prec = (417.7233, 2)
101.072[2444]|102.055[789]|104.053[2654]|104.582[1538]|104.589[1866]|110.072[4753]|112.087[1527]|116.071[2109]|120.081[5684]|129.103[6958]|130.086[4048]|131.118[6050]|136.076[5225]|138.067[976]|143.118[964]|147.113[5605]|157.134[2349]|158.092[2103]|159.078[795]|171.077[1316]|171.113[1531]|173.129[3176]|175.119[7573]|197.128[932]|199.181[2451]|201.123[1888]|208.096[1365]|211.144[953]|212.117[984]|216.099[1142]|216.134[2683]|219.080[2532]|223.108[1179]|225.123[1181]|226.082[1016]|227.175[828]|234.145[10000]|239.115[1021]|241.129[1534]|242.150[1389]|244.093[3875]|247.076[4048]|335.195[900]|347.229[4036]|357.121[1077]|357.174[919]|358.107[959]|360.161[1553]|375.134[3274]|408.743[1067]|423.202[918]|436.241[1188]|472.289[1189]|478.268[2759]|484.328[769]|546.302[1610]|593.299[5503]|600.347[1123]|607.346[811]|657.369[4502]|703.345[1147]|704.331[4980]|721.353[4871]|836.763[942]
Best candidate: IQDMLSK
Confidence: firm, 99%
Lower-ranked matches: n/a
Formula: C35H63N9O12S
Explained intensity: 41%
Bond coverage: 6 of 6
From protein: Fumarate hydratase class I (L490_3902, A0ABR4RAP3)
Taxon: Bordetella bronchiseptica
Observed mass: 833.432 Da
Order taken from the database: none
Annotated peaks:
101.072[2444] (imm. Q)|102.055[789] (n/a)|104.053[2654] (imm. M)|104.582[1538] (n/a)|104.589[1866] (n/a)|110.072[4753] (n/a)|112.087[1527] (n/a)|116.071[2109] (n/a)|120.081[5684] (n/a)|129.103[6958] (y1-H2O)|130.086[4048] (y1-NH3)|131.118[6050] (n/a)|136.076[5225] (n/a)|138.067[976] (n/a)|143.118[964] (n/a)|147.113[5605] (y1)|157.134[2349] (n/a)|158.092[2103] (n/a)|159.078[795] (n/a)|171.077[1316] (n/a)|171.113[1531] (n/a)|173.129[3176] (n/a)|175.119[7573] (n/a)|197.128[932] (n/a)|199.181[2451] (n/a)|201.123[1888] (n/a)|208.096[1365] (n/a)|211.144[953] (n/a)|212.117[984] (n/a)|216.099[1142] (n/a)|216.134[2683] (y2-H2O)|219.080[2532] (n/a)|223.108[1179] (n/a)|225.123[1181] (b2-NH3)|226.082[1016] (n/a)|227.175[828] (n/a)|234.145[10000] (y2)|239.115[1021] (n/a)|241.129[1534] (n/a)|242.150[1389] (b2)|244.093[3875] (n/a)|247.076[4048] (n/a)|335.195[900] (n/a)|347.229[4036] (y3)|357.121[1077] (n/a)|357.174[919] (b3)|358.107[959] (n/a)|360.161[1553] (internal-DML)|375.134[3274] (internal-QDM)|408.743[1067] (n/a)|423.202[918] (n/a)|436.241[1188] (n/a)|472.289[1189] (n/a)|478.268[2759] (y4)|484.328[769] (n/a)|546.302[1610] (n/a)|593.299[5503] (y5)|600.347[1123] (n/a)|607.346[811] (n/a)|657.369[4502] (n/a)|703.345[1147] (y6-H2O)|704.331[4980] (y6-NH3)|721.353[4871] (y6)|836.763[942] (n/a)

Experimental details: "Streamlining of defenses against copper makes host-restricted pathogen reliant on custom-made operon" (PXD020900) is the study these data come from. The sample analysed here came from Bordetella bronchiseptica. Recorded for this sample: material: cells; medium: Stainer-Scholte medium. Protease for the digest: trypsin. Instrument for these spectra: Q Exactive.